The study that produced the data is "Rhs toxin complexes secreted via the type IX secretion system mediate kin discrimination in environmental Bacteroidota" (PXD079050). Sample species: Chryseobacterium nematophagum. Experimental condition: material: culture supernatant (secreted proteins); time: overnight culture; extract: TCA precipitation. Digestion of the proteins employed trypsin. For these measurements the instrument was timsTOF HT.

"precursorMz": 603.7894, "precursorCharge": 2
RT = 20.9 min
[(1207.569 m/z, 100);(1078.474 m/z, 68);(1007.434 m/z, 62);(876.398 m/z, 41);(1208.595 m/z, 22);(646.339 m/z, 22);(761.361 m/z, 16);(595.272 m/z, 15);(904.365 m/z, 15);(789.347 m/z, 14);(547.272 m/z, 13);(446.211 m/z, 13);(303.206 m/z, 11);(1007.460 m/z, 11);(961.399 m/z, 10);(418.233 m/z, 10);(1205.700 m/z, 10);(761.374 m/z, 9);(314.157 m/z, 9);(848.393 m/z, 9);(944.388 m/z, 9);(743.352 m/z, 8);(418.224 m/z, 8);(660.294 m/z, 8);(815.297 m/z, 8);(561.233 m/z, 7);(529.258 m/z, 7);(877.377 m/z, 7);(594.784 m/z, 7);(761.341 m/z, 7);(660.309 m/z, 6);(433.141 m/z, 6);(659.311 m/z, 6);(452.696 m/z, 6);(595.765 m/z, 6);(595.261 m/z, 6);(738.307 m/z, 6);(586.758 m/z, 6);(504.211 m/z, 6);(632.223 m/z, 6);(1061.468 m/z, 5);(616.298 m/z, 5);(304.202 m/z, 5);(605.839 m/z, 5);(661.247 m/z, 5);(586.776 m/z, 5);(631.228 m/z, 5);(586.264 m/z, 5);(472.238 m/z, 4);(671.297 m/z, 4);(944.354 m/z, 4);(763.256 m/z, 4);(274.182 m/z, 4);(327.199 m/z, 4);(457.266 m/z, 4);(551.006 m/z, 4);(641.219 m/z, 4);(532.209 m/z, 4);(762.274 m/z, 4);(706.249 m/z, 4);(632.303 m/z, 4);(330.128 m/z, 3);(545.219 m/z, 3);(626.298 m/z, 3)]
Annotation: 303.206 (y3); 418.233 (y4); 547.272 (y5); 646.339 (y6); 761.361 (y7); 876.398 (y8); 1007.434 (y9); 504.211 (y9 2+); 1078.474 (y10); 446.211 (b4); 561.233 (b5); 660.309 (b6); 789.347 (b7); 904.365 (b8); 452.696 (b8 2+); 961.399 (b9); 529.258 (y5-H2O); 743.352 (y7-H2O); 314.157 (b3-NH3); 944.354 (b9-NH3); 594.784 (precursor-H2O 2+); 595.272 (precursor-NH3 2+); 330.128 (internal DDV); 433.141 (internal AMDD)
Possible identities:
- KAMDDVEDGVK | secure
Molecular formula: C49H83N13O20S; Mass error: +3.7 ppm; Share of listed intensity explained: 53%; Bond coverage: 9 of 10; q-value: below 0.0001; Neutral mass: 1205.564 Da; Order not fixed by the main ion series: V10-K11